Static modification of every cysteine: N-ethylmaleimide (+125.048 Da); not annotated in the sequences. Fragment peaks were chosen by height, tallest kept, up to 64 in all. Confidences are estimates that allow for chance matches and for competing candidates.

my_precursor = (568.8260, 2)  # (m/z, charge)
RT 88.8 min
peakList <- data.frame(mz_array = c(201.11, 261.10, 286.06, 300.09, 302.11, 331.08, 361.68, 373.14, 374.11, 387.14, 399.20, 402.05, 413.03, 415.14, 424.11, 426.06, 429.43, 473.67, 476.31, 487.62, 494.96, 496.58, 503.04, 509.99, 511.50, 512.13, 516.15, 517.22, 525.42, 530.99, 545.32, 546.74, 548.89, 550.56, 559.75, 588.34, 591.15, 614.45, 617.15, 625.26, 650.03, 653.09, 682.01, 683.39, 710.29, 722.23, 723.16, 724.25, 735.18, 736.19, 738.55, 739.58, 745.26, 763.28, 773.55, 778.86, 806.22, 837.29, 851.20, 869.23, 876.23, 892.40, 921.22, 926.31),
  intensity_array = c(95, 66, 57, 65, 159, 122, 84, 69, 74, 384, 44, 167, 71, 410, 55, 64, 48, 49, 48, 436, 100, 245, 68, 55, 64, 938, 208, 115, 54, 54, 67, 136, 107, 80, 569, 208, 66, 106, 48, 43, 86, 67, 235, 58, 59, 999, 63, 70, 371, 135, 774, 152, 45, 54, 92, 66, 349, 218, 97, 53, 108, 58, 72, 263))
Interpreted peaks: y3 (300.09); y4 (413.03); y7 (722.23); y7(2+) (361.68); y9 (926.31); b4 (415.14); b7 (724.25); b8 (837.29); b9(2+) (487.62); b10(2+) (516.15); a4 (387.14); y5 or b5 (512.13); precursor-H2O(2+) (559.75); y7 M+1 (723.16)
Hits:
1) LPGFPIVLHGS | 99%
Chemical formula: C55H85N13O13 | Share of listed intensity explained: 46% | Backbone bonds with an ion: 6 of 10 | Measured neutral mass: 1135.637 Da | Cleavage: one end was not made by the enzyme | Order taken from the database: L1-P2, G3-F4, P5-V7

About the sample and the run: Proteins were cut into peptides with trypsin. Peptides were fragmented with CID and the spectra were recorded on Orbitrap Fusion Lumos. Expect fragment mass errors of up to 0.5 m/z.